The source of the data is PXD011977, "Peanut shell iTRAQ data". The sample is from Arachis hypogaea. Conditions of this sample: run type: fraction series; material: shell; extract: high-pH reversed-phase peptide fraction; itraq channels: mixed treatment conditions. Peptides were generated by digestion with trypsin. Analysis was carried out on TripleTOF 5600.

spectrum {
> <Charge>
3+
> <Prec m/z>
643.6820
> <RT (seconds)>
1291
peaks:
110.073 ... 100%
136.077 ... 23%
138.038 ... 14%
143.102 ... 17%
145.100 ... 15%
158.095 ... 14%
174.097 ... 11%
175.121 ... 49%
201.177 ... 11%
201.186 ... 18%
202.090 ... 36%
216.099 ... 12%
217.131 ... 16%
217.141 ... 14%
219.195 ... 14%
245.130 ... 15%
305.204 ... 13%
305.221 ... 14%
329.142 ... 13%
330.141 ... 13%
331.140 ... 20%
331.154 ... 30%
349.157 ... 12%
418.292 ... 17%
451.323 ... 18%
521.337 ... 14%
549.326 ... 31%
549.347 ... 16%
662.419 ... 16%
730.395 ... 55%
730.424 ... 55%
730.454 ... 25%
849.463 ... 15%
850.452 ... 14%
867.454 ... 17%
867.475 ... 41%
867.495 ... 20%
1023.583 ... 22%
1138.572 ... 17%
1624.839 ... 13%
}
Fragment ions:
175.121: y1
730.424: y6
867.475: y7
1023.583: y9
549.326: b2
662.419: b3
158.095: y1-NH3
849.463: y7-H2O
850.452: y7-NH3
1624.839: b12-NH3
521.337: a2
216.099: internal SQ
330.141: internal SQN
110.073: Imm-H
Peptide matches: {"[iTRAQ8plex]-PFIEDGVHSQNLIR": "85%", "none of these": "15%"}
PTMs: an iTRAQ 8-plex tag on the N-terminus | Chemical formula: C79[13C]7H137N24[15N]O25 | Precursor error: -9.4 ppm | Matched intensity: 45% | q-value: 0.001 | Measured neutral mass: 1928.024 Da | Order not fixed by the main ion series: P1-F2, E4-D5, G6-V7, S9-I13